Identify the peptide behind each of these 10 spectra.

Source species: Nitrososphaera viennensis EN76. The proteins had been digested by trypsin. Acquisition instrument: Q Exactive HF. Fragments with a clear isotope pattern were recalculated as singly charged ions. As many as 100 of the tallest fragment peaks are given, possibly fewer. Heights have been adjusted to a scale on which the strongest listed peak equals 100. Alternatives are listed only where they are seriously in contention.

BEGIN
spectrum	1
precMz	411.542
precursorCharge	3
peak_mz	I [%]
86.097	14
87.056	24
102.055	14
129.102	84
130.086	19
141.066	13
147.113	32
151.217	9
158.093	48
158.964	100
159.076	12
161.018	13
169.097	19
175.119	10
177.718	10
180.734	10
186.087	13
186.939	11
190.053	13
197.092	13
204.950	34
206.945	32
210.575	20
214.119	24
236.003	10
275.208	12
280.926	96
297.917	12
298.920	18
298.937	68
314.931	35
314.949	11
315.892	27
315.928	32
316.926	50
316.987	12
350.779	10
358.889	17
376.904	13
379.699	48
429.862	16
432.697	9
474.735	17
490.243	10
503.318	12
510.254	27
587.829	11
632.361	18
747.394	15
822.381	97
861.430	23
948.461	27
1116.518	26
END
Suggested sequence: VNASNDEDLKK [99%]
Precursor neutral mass: 1231.604 Da
Peak identities: 86.097 [immonium L/I] | 87.056 [immonium N] | 102.055 [immonium E] | 129.102 [y1-H2O] | 130.086 [y1-NH3] | 147.113 [y1] | 197.092 [b2-NH3] | 214.119 [b2] | 275.208 [y2] | 474.735 [y8++] | 503.318 [y4] | 510.254 [y9++] | 632.361 [y5] | 747.394 [y6] | 861.430 [y7] | 948.461 [y8] | 1116.518 [y10-NH3]

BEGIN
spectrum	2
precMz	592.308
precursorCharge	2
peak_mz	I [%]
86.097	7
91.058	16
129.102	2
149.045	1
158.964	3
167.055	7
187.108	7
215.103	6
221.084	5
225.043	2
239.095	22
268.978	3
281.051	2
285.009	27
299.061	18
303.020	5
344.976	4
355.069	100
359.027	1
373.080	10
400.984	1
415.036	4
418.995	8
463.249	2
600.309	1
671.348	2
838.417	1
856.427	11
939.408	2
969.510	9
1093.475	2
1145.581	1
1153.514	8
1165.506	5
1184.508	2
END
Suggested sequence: DVIGQAHTGTGK [90%]
Precursor neutral mass: 1182.601 Da
Peak identities: 86.097 [immonium L/I] | 129.102 [y1-H2O] | 187.108 [a2] | 215.103 [b2] | 463.249 [y5] | 600.309 [y6] | 671.348 [y7] | 838.417 [y9-H2O] | 856.427 [y9] | 969.510 [y10]

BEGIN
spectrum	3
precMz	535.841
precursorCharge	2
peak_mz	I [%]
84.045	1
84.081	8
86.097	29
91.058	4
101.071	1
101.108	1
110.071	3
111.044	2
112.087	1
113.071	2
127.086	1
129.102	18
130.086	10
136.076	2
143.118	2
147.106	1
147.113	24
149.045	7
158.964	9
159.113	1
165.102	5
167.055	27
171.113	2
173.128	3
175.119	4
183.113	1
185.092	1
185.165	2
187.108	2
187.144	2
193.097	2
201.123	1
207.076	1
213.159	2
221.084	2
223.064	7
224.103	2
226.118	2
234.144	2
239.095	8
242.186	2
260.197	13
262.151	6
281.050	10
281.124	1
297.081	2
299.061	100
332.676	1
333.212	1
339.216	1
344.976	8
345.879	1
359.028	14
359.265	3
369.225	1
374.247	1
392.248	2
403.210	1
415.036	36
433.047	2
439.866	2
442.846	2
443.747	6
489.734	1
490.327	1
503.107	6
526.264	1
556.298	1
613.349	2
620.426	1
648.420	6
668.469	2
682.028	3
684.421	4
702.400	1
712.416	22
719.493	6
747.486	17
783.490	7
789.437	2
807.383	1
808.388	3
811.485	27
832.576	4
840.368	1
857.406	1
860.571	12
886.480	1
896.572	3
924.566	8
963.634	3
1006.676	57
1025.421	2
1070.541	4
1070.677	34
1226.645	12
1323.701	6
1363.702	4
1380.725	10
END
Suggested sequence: VM(ox)RPLVVLK [99%]
Precursor neutral mass: 1069.667 Da
Peak identities: 84.081 [immonium K-NH3] | 86.097 [immonium L/I] | 101.108 [immonium K] | 112.087 [immonium R-NH3] | 129.102 [y1-H2O] | 130.086 [y1-NH3] | 147.113 [y1] | 183.113 [b2-CH4SO] | 242.186 [y2-H2O] | 260.197 [y2] | 339.216 [b3-CH4SO] | 359.265 [y3] | 403.210 [b3] | 613.349 [b5] | 648.420 [b6-CH4SO] | 668.469 [y6] | 684.421 [a6] | 712.416 [b6] | 747.486 [b7-CH4SO] | 783.490 [a7] | 811.485 [b7] | 860.571 [b8-CH4SO] | 896.572 [a8] | 924.566 [b8] | 1070.677 [prec]

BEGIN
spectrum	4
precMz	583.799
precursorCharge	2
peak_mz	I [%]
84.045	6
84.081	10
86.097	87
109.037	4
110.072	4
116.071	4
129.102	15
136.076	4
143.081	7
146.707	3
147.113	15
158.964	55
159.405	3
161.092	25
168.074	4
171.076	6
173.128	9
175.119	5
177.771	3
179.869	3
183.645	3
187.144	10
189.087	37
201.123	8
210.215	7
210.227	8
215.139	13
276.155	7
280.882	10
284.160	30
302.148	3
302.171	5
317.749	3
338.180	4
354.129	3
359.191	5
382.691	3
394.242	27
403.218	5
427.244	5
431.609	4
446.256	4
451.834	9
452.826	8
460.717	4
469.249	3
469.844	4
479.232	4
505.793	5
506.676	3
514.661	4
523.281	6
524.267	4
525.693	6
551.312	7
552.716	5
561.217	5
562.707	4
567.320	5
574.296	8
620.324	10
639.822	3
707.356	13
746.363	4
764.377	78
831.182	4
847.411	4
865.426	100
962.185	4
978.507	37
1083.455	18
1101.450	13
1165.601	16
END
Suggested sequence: TSLTGSSSGIEK [99%]
Precursor neutral mass: 1165.583 Da
Peak identities: 84.045 [immonium E-H2O] | 84.081 [immonium K-NH3] | 86.097 [immonium L/I] | 129.102 [y1-H2O] | 147.113 [y1] | 161.092 [a2] | 171.076 [b2-H2O] | 173.128 [int SL-CO] | 187.144 [int LT-CO] | 189.087 [b2] | 201.123 [int SL] | 215.139 [int LT] | 276.155 [y2] | 284.160 [b3-H2O] | 302.171 [b3] | 359.191 [int SLTG] | 382.691 [y8++] | 403.218 [b4] | 446.256 [y4] | 524.267 [y11-H2O++] | 620.324 [y6] | 707.356 [y7] | 746.363 [y8-H2O] | 764.377 [y8] | 847.411 [y9-H2O] | 865.426 [y9] | 978.507 [y10]

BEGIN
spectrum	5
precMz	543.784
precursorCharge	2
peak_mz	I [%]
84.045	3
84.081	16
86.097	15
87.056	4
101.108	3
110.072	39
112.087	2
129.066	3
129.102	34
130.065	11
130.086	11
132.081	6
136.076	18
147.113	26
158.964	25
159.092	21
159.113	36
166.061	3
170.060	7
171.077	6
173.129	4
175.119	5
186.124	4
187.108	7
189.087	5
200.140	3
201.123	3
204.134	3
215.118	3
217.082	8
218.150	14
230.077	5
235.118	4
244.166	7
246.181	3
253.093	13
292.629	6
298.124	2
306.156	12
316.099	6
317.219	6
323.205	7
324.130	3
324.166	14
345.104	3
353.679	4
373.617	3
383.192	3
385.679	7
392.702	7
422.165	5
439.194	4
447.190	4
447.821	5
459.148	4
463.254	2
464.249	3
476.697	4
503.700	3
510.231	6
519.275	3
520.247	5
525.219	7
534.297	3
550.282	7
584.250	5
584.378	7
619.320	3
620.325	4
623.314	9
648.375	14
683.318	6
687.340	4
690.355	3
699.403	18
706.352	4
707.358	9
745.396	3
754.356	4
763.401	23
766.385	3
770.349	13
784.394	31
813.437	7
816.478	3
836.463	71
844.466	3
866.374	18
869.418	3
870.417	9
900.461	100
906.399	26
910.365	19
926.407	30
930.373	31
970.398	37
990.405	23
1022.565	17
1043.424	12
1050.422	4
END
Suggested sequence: SVHDALM(ox)VAK [99%]
Precursor neutral mass: 1085.553 Da
Peak identities: 84.081 [immonium K-NH3] | 86.097 [immonium L/I] | 101.108 [immonium K] | 110.072 [immonium H] | 129.102 [y1-H2O] | 130.086 [y1-NH3] | 147.113 [y1] | 159.113 [a2] | 187.108 [b2] | 200.140 [y2-H2O] | 201.123 [y2-NH3] | 218.150 [y2] | 306.156 [b3-H2O] | 317.219 [y3] | 324.130 [int HDA] | 324.166 [b3] | 385.679 [b7++] | 439.194 [b4] | 447.190 [int DALM(ox)] | 464.249 [y4] | 510.231 [b5] | 584.378 [y6-CH4SO] | 623.314 [b6] | 648.375 [y6] | 699.403 [y7-CH4SO] | 706.352 [b7-CH4SO] | 745.396 [y7-H2O] | 763.401 [y7] | 770.349 [b7] | 836.463 [y8-CH4SO] | 869.418 [b8] | 900.461 [y8]

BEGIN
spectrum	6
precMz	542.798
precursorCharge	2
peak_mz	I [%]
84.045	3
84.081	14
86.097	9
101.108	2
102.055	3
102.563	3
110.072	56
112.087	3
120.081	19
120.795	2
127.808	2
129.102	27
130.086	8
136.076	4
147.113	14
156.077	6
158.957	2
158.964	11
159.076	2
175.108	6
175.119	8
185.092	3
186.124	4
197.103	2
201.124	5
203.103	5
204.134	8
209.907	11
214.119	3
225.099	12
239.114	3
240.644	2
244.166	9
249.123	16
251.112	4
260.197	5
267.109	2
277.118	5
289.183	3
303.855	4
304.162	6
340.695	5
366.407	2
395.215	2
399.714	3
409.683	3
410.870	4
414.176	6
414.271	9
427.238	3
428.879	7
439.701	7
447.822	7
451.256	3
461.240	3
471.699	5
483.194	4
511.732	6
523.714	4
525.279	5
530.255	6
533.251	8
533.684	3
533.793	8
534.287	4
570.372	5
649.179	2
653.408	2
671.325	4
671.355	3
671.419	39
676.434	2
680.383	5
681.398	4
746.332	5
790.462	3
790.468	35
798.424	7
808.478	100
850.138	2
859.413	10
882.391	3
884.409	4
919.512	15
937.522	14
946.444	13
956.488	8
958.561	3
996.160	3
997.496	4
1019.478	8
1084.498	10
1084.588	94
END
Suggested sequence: FEHTRPLGK [99%]
Precursor neutral mass: 1083.581 Da
Peak identities: 84.045 [immonium E-H2O] | 84.081 [immonium K-NH3] | 86.097 [immonium L/I] | 101.108 [immonium K] | 102.055 [immonium E] | 110.072 [immonium H] | 112.087 [immonium R-NH3] | 120.081 [immonium F] | 129.102 [y1-H2O] | 130.086 [y1-NH3] | 147.113 [y1] | 186.124 [y2-H2O] | 204.134 [y2] | 239.114 [int HT] | 249.123 [a2] | 267.109 [int EH] | 277.118 [b2] | 395.215 [int HTR] | 414.176 [b3] | 414.271 [y4] | 533.793 [prec-H2O++] | 534.287 [prec-NH3++] | 570.372 [y5] | 653.408 [y6-H2O] | 671.325 [b5] | 671.419 [y6] | 790.468 [y7-H2O] | 808.478 [y7] | 919.512 [y8-H2O] | 937.522 [y8] | 1084.588 [prec]

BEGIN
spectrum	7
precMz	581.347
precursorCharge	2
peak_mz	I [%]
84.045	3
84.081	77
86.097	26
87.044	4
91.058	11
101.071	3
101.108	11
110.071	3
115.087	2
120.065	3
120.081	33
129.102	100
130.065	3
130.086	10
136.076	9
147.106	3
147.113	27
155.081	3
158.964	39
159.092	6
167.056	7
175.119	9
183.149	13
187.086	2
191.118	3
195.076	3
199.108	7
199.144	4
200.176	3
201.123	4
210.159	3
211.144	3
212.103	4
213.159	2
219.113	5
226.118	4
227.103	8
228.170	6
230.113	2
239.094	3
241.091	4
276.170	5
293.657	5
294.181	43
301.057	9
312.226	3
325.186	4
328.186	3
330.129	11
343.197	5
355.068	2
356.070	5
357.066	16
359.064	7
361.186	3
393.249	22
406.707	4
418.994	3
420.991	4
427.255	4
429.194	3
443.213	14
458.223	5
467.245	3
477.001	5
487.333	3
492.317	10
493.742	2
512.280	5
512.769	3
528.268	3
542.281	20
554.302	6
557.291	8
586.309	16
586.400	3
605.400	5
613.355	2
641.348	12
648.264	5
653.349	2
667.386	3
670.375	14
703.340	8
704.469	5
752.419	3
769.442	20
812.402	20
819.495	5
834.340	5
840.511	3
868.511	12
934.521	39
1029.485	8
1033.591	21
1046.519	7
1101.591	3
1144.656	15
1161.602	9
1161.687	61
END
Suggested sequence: KVDDVLVVFK [99%]
Precursor neutral mass: 1160.679 Da
Peak identities: 84.081 [immonium K-NH3] | 86.097 [immonium L/I] | 101.108 [a1] | 120.081 [immonium F] | 129.102 [y1-H2O] | 130.086 [y1-NH3] | 147.113 [y1] | 200.176 [a2] | 210.159 [b2-H2O] | 211.144 [b2-NH3] | 228.170 [b2] | 276.170 [y2-H2O] | 294.181 [y2] | 312.226 [int VLV] | 325.186 [b3-H2O] | 328.186 [int DVL] | 330.129 [int VDD] | 343.197 [b3] | 393.249 [y3] | 427.255 [int DVLV] | 429.194 [int VDDV] | 443.213 [int DDVL] | 458.223 [b4] | 492.317 [y4] | 557.291 [b5] | 605.400 [y5] | 653.349 [b6-NH3] | 670.375 [b6] | 704.469 [y6] | 752.419 [b7-NH3] | 769.442 [b7] | 819.495 [y7] | 840.511 [a8] | 868.511 [b8] | 934.521 [y8] | 1033.591 [y9] | 1161.687 [prec]

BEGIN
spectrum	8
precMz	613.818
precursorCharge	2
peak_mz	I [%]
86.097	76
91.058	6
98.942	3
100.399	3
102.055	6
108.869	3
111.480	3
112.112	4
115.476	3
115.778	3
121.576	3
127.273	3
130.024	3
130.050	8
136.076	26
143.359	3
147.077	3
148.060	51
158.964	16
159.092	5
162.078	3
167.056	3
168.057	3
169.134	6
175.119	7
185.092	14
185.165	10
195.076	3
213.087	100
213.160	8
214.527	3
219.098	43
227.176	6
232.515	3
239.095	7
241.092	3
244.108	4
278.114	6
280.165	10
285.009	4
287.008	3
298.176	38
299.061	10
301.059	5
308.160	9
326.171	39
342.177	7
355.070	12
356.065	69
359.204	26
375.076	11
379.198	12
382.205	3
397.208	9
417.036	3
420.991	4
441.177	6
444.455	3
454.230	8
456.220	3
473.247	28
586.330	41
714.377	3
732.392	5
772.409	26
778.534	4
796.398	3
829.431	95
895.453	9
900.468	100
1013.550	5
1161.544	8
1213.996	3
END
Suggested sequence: VLLEYNYIAE [99%]
Precursor neutral mass: 1225.621 Da
Peak identities: 86.097 [immonium L/I] | 102.055 [immonium E] | 130.050 [y1-H2O] | 136.076 [immonium Y] | 148.060 [y1] | 185.165 [a2] | 213.160 [b2] | 219.098 [y2] | 441.177 [int YNY] | 714.377 [b6-H2O] | 732.392 [b6] | 895.453 [b7]

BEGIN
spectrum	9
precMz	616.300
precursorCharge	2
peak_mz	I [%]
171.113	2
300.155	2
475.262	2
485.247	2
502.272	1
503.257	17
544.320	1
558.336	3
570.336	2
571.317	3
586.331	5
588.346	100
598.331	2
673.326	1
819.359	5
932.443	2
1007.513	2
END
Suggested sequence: VAEIGENSAGER [90%]
Precursor neutral mass: 1230.585 Da
Peak identities: 171.113 [b2] | 300.155 [b3] | 819.359 [y8] | 932.443 [y9]

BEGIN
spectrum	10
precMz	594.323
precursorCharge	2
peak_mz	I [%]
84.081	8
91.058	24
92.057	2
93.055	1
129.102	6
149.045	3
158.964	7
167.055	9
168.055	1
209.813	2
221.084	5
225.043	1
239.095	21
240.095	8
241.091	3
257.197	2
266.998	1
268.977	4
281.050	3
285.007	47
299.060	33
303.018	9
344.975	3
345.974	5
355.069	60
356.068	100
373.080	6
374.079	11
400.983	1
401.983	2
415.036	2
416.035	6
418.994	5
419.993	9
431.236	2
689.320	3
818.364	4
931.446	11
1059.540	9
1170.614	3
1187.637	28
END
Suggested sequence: KKLEEEGAAGR [90%]
Precursor neutral mass: 1186.631 Da
Peak identities: 84.081 [immonium K-NH3] | 257.197 [b2] | 431.236 [y5] | 689.320 [y7] | 818.364 [y8] | 931.446 [y9] | 1059.540 [y10] | 1187.637 [prec]